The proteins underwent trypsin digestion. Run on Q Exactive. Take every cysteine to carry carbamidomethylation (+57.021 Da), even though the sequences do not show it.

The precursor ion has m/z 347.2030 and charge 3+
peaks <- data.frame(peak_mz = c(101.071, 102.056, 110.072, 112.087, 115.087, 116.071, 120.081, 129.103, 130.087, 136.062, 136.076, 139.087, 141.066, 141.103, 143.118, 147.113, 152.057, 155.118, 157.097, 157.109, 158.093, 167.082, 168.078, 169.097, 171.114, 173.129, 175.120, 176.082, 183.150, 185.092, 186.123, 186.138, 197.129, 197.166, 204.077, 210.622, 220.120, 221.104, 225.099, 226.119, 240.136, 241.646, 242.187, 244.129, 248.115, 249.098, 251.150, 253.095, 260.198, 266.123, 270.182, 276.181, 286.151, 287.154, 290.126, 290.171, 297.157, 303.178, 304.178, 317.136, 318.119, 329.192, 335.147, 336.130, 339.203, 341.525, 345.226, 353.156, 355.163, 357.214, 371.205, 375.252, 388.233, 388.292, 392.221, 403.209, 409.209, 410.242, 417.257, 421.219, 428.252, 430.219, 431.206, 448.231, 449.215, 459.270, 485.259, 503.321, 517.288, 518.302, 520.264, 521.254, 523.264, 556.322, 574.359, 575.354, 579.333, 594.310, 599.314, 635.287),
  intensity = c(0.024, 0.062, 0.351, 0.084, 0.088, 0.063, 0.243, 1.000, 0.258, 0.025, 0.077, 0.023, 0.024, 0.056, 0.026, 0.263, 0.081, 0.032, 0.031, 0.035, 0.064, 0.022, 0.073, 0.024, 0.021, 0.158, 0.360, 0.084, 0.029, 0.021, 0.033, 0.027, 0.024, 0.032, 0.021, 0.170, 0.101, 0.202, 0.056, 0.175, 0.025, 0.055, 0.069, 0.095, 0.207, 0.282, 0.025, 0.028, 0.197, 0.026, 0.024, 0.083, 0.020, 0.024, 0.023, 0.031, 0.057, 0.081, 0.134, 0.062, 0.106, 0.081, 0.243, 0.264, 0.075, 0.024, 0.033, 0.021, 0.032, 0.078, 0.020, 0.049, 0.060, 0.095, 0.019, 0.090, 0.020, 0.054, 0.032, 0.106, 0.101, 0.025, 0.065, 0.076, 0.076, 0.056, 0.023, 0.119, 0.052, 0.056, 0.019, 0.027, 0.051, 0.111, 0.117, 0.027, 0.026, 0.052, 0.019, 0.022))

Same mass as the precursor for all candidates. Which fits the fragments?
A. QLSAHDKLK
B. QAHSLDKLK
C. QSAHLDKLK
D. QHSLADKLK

Answer: D
b and y ions matched: 4 for A, 4 for B, 4 for C and 7 for D.

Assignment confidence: 0.99
Peaks accounted for: 147.113 is y1 | 260.198 is y2 | 388.292 is y3 | 503.321 is y4 | 574.359 is y5 | 266.123 is b2 | 353.156 is b3 | 129.103 is y1-H2O | 130.087 is y1-NH3 | 242.187 is y2-H2O | 186.138 is y3-NH3++ | 248.115 is b2-H2O | 249.098 is b2-NH3 | 335.147 is b3-H2O | 336.130 is b3-NH3 | 168.078 is b3-H2O++ | 448.231 is b4-H2O | 449.215 is b4-NH3 | 635.287 is b6-NH3 | 101.071 is a1 | 341.525 is precursor-NH3+++ | 357.214 is internal DKL | 428.252 is internal LADK | 110.072 is imm(H)